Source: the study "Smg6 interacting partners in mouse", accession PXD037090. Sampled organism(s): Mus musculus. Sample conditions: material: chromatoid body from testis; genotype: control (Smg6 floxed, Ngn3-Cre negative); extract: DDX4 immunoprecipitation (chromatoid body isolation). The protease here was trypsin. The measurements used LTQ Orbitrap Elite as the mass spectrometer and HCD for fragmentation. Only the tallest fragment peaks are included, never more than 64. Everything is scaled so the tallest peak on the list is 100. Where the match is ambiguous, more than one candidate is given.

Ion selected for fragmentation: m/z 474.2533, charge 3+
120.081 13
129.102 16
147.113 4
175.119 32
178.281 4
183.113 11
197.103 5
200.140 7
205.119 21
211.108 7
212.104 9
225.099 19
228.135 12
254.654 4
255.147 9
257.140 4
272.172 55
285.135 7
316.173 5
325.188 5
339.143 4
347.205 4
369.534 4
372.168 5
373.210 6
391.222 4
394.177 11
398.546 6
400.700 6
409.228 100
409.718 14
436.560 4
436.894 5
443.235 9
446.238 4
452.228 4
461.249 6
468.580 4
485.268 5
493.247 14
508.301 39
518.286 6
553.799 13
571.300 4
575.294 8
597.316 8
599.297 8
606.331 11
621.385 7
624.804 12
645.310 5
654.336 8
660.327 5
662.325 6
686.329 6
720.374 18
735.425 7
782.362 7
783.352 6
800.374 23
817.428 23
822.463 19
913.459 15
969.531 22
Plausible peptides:
* LNSHFSNLVHPR (prob. 0.99)
Modifications: none | Precursor error: +0.7 ppm | Intensity explained: 72% | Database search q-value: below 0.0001 | Measured neutral mass: 1419.738 Da
Interpreted peaks: y1 = 175.119, y2 = 272.172, y3 = 409.228, y3++ = 205.119, y4 = 508.301, y4++ = 254.654, y5 = 621.385, y6 = 735.425, y7 = 822.463, y8 = 969.531, y8++ = 485.268, y9++ = 553.799, y9+++ = 369.534, y10++ = 597.316, y10+++ = 398.546, y11++ = 654.336, y11+++ = 436.560, b2 = 228.135, b4 = 452.228, b5 = 599.297, b6 = 686.329, b7 = 800.374, b8 = 913.459, b10++ = 575.294, y2-NH3 = 255.147, y3-H2O = 391.222, b2-NH3 = 211.108, b7-H2O = 782.362, b7-NH3 = 783.352, a2 = 200.140, a5 = 571.300, prec-NH3+++ = 468.580, int SH-CO = 197.103, int SH = 225.099, int HF-CO = 257.140, int HF = 285.135, int NSH = 339.143, int SHF = 372.168, immonium F = 120.081, y11+++ isotope = 436.894